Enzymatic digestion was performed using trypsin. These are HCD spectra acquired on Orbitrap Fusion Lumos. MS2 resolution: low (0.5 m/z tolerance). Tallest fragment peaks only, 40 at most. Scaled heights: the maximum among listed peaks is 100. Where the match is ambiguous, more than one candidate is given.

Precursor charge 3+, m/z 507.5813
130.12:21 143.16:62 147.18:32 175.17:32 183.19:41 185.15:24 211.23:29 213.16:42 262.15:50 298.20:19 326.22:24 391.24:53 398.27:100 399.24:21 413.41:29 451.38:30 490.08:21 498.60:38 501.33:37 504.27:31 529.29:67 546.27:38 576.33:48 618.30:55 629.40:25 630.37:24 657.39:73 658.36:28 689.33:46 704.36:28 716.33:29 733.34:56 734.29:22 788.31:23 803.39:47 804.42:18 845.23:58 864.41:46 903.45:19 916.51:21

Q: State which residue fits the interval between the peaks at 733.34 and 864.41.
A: Gap: 131.07 | Match: methionine (M) | Residue mass: 131.04

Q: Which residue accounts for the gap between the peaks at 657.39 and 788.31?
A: gap=130.92; residue=methionine (M); residue mass=131.04

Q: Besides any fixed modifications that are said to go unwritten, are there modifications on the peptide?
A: No reportable modification.

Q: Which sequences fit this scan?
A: RLQMQMDNLESR - firm

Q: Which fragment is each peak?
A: 175.17 y1; 262.15 y2; 391.24 y3; 398.27 b3; 399.24 b3 13C; 504.27 y4; 529.29 b4; 618.30 y5; 629.40 a5; 657.39 b5; 658.36 b5 13C; 716.33 y6-NH3; 733.34 y6; 734.29 y6 13C; 788.31 b6; 864.41 y7; 903.45 b7

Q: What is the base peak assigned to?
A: That's b3 at m/z 398.27, in other words the first 3 residues (RLQ), charge 1+.

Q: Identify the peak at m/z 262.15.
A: The ion observed at m/z 262.15 is y2. It represents the last 2 residues (SR), charge 1+.

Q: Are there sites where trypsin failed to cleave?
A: Count: 1. Location: after R1.